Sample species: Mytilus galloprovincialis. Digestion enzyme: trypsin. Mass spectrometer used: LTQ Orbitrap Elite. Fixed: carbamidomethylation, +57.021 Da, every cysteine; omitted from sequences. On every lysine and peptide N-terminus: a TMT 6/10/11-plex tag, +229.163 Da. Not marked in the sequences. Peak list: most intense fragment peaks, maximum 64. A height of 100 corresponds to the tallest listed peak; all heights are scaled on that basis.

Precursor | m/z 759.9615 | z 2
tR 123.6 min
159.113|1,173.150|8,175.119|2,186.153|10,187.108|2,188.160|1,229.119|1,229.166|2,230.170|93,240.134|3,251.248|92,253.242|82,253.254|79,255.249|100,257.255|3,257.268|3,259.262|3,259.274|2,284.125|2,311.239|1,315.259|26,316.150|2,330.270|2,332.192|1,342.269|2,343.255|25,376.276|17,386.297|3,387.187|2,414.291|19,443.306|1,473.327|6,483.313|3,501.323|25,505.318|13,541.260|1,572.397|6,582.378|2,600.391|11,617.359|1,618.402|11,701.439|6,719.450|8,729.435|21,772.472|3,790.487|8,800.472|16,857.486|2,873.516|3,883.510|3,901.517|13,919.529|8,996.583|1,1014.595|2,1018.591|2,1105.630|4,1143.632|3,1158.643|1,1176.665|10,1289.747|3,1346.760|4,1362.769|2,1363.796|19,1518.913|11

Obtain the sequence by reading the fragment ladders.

Charge 2+ and m/z 759.9615 put the neutral mass of the precursor at 1517.908 Da.

y series, read from the C-terminus, starting from water plus a proton (19.018):
y1 376.276: +357.258 = K(+229.16)
y2 505.318: +129.042 = E
y3 618.402: +113.084 = L/I
y4 719.450: +101.048 = T
y5 790.487: +71.037 = A
y6 919.529: +129.042 = E
y7 1018.591: +99.062 = V
y8 1105.630: +87.039 = S
y9 1176.665: +71.035 = A
From the last y ion to the whole peptide (MH+): 342.25 = L/I with the terminal +229.16

From the N-terminus, the b series, with one proton (1.007) as its origin:
b1 343.255: +342.248 = L/I with the terminal +229.16
b2 414.291: +71.036 = A
b3 501.323: +87.032 = S
b4 600.391: +99.068 = V
b5 729.435: +129.044 = E
b6 800.472: +71.037 = A
b7 901.517: +101.045 = T
b8 1014.595: +113.078 = L/I
Difference between MH+ less water and the last b ion: 486.31 = a gap that may be E + K(+229.16) (this step gives no order)

Record: peptide IASVEATLEK, matched; mass 1517.907 Da, calculated. These steps cannot tell L from I.

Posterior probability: 99%
Peak annotations: 230.170 cleaved tag, 315.259 a1, 501.323 b3, 343.255 b1, 729.435 b5, 414.291 b2, 376.276 y1, 800.472 b6, 901.517 b7, 505.318 y2, 600.391 b4, 1518.913 p, 618.402 y3, 1176.665 y9, 790.487 y5, 719.450 y4, 919.529 y6, 701.439 y4-18, 572.397 a4, 473.327 a3, 1105.630 y8, 386.297 a2, 883.510 b7-18, 483.313 b3-18, 772.472 y5-18, 316.150 int(SVE), 582.378 b4-18, 387.187 int(ASVE), 1014.595 b8, 1018.591 y7, 996.583 b8-18